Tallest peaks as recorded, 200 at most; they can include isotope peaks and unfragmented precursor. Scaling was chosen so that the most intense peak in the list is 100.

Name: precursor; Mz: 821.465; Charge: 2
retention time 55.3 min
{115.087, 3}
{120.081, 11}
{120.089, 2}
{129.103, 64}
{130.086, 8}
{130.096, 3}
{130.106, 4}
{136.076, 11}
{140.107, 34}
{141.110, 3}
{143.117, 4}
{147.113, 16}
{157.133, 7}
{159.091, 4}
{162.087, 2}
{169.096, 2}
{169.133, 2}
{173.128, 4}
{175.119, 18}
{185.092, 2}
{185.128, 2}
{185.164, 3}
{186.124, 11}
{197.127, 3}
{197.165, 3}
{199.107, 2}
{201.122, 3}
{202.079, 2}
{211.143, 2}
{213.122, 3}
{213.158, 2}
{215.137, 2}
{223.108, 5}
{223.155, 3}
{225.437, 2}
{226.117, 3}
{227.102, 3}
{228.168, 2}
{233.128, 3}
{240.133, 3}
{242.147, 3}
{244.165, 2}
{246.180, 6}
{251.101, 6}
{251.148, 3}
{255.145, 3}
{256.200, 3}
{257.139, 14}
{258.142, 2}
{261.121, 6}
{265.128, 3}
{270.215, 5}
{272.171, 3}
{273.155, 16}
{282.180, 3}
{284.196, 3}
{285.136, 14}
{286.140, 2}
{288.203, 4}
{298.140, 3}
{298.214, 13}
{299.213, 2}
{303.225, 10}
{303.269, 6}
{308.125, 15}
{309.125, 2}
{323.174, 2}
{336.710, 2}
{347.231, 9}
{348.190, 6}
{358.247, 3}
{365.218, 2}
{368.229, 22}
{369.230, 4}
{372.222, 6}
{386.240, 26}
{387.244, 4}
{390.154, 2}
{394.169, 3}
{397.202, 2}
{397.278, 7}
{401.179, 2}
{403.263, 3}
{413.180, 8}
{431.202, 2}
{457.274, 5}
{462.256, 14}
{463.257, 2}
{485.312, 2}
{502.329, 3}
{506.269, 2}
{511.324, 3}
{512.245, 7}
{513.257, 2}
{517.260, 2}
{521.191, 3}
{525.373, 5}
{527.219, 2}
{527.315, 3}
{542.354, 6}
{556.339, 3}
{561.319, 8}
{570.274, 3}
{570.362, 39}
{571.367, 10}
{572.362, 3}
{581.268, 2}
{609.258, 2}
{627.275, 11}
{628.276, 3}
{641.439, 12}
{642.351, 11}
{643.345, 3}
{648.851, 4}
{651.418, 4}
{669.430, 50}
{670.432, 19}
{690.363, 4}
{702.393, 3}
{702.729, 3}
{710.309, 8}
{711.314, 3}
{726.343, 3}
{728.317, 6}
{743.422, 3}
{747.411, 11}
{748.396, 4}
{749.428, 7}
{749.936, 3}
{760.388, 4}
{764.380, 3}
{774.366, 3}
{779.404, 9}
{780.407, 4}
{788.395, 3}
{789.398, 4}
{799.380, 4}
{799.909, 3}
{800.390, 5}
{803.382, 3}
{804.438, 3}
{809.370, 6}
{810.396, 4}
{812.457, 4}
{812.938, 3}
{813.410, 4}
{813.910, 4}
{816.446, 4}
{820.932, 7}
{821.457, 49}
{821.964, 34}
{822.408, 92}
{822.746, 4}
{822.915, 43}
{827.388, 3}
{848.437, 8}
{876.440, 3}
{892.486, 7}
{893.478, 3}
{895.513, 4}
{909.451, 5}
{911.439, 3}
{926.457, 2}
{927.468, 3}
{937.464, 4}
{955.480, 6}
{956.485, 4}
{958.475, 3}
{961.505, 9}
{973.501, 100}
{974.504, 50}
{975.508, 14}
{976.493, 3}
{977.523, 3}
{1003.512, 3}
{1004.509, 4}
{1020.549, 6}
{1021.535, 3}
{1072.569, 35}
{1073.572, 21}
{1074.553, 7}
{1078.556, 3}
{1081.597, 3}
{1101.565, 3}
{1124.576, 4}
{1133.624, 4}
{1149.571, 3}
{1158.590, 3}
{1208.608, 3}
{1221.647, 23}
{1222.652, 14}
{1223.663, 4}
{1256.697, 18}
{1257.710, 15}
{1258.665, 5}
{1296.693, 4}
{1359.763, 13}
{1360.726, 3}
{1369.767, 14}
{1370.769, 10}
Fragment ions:
m/z 973.501: y8
m/z 129.103: y1-H2O
m/z 974.504: y8 isotope
m/z 669.430: b6
m/z 570.362: b5
m/z 1072.569: y9
m/z 386.240: b4
m/z 368.229: b4-H2O
m/z 1073.572: y9 isotope
m/z 670.432: b6 isotope
m/z 1256.697: y10
m/z 147.113: y1
m/z 273.155: b3
m/z 1257.710: y10 isotope
m/z 975.508: y8 2nd isotope
m/z 462.256: y4
m/z 1369.767: y11
m/z 298.214: LK(prop) internal
m/z 641.439: a6
m/z 186.124: GK internal
m/z 627.275: PEWVD internal
m/z 747.411: y6
m/z 571.367: b5 isotope
m/z 1370.769: y11 isotope
m/z 347.231: y3
m/z 130.086: y1-NH3
m/z 413.180: PEW internal
m/z 561.319: y5
m/z 749.428: y12^2
m/z 397.278: LK(prop)V internal
m/z 955.480: y8-H2O
m/z 246.180: y2
m/z 270.215: LK(prop)-CO internal
m/z 525.373: KLK(prop)V internal
m/z 159.091: immonium W
m/z 956.485: y8-H2O isotope
m/z 369.230: b4-H2O isotope
m/z 812.457: prec-H2O^2
m/z 173.128: TV-CO internal
m/z 651.418: b6-H2O
m/z 387.244: b4 isotope
m/z 895.513: b8
m/z 690.363: b12-NH3^2
m/z 130.106: y1-H2O isotope
m/z 284.196: K(prop)V internal
m/z 201.122: TV internal
m/z 749.936: y12^2 isotope
m/z 255.145: b3-H2O
m/z 876.440: y7
m/z 1081.597: b9
m/z 812.938: prec-NH3^2
m/z 227.102: PE internal
m/z 628.276: PEWVD internal isotope
m/z 358.247: a4
m/z 256.200: K(prop)V-CO internal
m/z 197.127: VP internal
m/z 169.133: VP-CO internal
m/z 401.179: WVD internal
m/z 463.257: y4 isotope
m/z 199.107: PE-CO internal
Likeliest peptide: SGKLK(prop)VPEWVDTVK [highly likely, 90%]
Formula: C76H124N18O22
Theoretical neutral mass: 1640.9138 Da
Share of listed intensity explained: 48%
Bonds covered: 12 of 13
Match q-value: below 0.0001
Protein: Small ribosomal subunit protein eS19 (RPS19, P39019)
Protein's organism: Homo sapiens
Order not shown by the fragments: S1-G2

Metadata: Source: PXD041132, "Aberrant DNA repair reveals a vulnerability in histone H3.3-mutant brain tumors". The sample analysed here came from Homo sapiens. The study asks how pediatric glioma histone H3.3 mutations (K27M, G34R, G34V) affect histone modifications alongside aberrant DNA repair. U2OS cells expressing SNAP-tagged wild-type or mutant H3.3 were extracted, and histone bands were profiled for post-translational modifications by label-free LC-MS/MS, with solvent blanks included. The sample: strain: U2OS; material: cells (histone gel bands from total extract). Digestion: trypsin. Fragmentation by HCD; spectra measured on Q Exactive HF.